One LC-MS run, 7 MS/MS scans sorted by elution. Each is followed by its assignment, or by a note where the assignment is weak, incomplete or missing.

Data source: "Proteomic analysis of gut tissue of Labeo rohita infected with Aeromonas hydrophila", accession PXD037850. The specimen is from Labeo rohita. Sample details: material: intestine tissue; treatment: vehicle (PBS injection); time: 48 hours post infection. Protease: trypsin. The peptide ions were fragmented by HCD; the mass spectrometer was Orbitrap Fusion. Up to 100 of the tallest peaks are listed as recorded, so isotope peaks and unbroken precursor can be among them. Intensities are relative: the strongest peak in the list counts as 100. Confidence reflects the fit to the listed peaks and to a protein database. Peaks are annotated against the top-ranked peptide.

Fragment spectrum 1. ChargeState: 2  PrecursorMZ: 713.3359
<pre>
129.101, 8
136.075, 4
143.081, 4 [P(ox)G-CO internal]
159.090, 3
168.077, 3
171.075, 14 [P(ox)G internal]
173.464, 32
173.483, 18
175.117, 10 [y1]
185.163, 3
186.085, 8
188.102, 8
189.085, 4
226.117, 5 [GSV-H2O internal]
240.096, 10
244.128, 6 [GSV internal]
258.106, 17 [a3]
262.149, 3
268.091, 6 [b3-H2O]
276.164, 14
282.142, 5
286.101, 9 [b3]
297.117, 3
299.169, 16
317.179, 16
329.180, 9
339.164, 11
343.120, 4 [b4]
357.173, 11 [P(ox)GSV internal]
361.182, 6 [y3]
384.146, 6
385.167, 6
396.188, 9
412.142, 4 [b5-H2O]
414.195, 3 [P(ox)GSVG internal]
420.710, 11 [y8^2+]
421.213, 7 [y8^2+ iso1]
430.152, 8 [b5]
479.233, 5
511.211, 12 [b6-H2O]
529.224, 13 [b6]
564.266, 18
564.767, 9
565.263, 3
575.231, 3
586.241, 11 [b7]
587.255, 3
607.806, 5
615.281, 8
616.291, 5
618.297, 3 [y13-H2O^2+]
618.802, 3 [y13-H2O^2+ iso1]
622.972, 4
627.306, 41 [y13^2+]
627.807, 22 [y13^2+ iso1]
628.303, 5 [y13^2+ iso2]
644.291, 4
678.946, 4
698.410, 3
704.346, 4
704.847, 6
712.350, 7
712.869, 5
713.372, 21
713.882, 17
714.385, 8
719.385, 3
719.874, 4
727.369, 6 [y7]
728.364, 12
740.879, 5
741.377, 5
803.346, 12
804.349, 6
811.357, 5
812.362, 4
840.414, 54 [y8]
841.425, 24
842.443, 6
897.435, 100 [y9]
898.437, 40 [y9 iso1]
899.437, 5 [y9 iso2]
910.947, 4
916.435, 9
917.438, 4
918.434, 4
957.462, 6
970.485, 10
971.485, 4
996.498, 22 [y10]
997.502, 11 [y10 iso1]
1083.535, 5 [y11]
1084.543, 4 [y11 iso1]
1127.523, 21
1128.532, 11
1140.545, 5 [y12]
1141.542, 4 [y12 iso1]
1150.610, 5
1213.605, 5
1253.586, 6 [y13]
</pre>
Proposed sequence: GDP(ox)GSVGP(ox)P(ox)GPVGER (confidence 0.70)

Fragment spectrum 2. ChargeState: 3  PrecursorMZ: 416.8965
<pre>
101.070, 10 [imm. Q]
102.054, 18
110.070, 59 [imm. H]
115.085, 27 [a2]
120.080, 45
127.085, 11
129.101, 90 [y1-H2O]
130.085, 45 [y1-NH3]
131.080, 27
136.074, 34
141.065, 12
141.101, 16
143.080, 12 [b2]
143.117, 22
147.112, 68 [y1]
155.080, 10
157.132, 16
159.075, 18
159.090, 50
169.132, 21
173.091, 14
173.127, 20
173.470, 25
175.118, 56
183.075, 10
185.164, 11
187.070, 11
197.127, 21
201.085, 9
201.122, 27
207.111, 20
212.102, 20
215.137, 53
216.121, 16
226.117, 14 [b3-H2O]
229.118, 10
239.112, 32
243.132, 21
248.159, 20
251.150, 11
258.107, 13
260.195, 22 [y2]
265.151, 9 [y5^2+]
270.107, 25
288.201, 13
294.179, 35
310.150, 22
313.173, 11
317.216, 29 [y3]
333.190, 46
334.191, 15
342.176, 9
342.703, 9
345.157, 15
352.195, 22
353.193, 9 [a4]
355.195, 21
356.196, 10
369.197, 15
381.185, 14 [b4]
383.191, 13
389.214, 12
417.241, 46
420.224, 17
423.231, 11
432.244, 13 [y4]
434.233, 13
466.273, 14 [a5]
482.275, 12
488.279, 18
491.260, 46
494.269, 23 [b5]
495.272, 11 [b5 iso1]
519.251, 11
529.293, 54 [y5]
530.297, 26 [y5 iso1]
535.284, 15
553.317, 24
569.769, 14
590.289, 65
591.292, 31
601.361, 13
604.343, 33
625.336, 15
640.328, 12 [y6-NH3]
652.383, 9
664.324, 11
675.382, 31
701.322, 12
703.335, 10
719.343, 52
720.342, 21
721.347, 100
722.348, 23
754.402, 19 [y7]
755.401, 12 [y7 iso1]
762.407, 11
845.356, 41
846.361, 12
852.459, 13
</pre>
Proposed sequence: AATHLPQPDGLK via the M+1 peak (confidence 0.99)

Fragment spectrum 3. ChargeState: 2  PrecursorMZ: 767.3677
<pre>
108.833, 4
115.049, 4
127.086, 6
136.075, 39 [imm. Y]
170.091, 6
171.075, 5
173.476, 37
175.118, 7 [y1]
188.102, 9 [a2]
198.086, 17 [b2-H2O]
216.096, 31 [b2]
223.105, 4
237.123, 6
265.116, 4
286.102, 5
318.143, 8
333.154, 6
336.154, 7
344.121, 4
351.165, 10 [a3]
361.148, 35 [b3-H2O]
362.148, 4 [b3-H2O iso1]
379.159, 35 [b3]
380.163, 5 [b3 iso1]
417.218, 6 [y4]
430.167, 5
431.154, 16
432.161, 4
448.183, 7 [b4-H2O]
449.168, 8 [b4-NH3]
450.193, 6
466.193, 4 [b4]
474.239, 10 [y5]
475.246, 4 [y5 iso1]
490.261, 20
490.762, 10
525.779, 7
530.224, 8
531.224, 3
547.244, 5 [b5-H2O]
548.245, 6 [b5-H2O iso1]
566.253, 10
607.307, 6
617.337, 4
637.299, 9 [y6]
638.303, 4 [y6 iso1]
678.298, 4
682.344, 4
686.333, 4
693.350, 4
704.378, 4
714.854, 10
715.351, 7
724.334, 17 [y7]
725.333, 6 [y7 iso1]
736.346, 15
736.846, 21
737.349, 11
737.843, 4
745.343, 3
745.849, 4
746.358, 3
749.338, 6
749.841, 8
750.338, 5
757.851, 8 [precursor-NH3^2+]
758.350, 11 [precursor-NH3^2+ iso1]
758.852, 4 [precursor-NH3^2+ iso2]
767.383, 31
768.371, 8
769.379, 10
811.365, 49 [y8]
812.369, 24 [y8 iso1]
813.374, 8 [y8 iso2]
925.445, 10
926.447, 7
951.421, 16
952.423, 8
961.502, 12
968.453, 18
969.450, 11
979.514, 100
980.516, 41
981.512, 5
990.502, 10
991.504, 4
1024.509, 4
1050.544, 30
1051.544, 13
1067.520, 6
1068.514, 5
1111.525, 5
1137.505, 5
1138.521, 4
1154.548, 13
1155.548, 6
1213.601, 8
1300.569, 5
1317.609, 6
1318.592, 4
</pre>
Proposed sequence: QSYSVRSSYGGANR via the M+2 peak (confidence 0.99)

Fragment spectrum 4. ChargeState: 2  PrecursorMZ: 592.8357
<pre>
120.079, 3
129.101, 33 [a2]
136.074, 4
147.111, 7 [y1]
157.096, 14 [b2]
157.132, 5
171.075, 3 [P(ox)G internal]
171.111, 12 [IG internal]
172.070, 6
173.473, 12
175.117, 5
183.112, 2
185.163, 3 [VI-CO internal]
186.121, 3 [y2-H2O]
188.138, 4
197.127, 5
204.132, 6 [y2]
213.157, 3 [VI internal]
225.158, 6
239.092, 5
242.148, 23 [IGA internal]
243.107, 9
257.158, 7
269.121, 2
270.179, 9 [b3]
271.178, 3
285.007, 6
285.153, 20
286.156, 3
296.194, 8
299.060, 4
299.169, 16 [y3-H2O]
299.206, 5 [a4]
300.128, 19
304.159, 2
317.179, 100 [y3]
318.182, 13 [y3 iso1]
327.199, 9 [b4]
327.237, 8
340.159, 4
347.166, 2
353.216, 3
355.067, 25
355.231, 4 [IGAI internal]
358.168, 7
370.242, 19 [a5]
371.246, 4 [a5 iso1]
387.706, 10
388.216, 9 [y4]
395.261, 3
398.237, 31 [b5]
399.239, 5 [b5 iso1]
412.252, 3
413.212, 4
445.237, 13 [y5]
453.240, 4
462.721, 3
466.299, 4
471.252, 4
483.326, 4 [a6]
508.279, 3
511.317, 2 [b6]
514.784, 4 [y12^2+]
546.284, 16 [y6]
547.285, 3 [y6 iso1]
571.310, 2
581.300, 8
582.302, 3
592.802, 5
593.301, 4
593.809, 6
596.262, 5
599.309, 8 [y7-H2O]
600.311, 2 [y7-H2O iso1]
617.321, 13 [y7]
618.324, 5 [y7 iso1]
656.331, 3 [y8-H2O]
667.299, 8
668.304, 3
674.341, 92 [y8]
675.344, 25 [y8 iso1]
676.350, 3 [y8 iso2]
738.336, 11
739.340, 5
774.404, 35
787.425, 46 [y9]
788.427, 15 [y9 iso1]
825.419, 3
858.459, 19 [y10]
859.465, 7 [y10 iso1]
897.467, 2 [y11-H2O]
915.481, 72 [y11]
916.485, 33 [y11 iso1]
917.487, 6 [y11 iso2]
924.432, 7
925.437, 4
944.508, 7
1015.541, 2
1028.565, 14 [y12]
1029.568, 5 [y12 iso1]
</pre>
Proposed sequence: GVIGAIGATGAP(ox)GK (confidence 0.90)

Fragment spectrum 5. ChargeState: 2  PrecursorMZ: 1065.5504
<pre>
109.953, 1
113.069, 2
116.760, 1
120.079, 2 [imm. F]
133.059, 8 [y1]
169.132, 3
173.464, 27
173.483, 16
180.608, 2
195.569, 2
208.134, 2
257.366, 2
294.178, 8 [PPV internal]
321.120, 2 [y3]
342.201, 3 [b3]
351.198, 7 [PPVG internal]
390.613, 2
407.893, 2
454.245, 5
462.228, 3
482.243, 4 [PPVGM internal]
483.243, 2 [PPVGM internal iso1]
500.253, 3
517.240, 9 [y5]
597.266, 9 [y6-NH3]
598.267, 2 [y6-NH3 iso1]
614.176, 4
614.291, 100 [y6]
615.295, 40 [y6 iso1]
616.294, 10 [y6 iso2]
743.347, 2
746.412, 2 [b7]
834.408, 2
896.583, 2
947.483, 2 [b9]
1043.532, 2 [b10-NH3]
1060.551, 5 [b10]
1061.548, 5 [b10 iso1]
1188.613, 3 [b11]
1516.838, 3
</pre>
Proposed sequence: LLDFGSLSNLQVTQPPVGMN (confidence 0.90)

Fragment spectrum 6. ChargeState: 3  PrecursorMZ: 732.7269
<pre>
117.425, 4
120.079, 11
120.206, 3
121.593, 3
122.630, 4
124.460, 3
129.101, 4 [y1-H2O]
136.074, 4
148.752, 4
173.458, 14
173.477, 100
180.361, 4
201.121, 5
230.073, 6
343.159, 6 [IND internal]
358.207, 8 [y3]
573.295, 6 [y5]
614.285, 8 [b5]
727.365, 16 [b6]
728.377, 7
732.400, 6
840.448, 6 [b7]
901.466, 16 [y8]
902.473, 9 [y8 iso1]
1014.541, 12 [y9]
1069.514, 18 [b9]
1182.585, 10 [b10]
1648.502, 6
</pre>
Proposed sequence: (carb)-DRAEVLINDLLSQIQSPNK (confidence 0.30)

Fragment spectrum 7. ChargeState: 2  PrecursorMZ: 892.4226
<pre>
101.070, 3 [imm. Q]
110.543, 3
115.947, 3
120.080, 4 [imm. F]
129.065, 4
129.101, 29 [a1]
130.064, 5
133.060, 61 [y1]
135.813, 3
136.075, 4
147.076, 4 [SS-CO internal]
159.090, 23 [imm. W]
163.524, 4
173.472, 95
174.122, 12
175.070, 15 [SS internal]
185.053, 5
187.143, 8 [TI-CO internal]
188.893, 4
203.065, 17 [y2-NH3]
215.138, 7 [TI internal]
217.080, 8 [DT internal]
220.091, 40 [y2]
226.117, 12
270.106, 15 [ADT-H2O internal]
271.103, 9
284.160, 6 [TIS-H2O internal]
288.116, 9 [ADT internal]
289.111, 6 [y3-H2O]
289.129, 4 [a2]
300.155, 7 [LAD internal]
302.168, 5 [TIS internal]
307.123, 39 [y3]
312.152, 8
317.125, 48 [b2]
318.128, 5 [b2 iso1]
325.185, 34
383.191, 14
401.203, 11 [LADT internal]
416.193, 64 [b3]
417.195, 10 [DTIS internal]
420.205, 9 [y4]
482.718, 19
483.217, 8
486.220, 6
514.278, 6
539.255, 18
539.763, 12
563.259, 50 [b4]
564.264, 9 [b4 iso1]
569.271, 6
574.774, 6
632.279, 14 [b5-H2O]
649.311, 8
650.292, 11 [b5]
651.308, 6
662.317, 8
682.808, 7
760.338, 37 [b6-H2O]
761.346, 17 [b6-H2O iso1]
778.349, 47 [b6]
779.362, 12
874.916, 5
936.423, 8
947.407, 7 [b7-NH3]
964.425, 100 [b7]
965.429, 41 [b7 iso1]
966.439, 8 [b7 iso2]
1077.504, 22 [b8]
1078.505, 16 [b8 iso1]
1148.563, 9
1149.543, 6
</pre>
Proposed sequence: (cam)-VC(cam)VFSQWLADTISSN (confidence 0.90)